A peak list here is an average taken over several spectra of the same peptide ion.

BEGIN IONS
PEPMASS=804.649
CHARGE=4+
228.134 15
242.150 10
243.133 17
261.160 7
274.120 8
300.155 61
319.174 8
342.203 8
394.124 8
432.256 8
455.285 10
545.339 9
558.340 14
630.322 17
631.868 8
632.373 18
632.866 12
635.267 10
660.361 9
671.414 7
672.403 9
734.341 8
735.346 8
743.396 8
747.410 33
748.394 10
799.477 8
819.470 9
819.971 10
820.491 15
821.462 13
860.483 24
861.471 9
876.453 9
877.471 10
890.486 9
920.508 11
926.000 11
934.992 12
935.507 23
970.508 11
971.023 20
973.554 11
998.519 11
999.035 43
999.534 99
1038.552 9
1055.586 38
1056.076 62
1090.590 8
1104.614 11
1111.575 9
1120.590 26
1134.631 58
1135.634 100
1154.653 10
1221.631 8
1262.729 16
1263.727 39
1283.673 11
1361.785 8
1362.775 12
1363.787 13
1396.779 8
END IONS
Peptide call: NLWLNTGHGTLGWTMAC(cam)GSGQLLSDLLSGR
Reliability: 90%
Modifications: carbamidomethylation on C17
Elemental formula: C139H219N41O43S2
Monoisotopic mass: 3214.5652 Da
Share of listed intensity explained: 10%
Backbone bonds with an ion: 8 of 29
Taxon: Escherichia coli
Stretches of unproven order: N1-L2, W3-Q21, S28-R30
Fragment ions:
747.41 y7
860.48 y8
228.13 b2
973.55 y9
545.34 y5
660.36 y6
432.26 y4
319.17 y3

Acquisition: This one is from Escherichia coli. Fragmentation technique: HCD.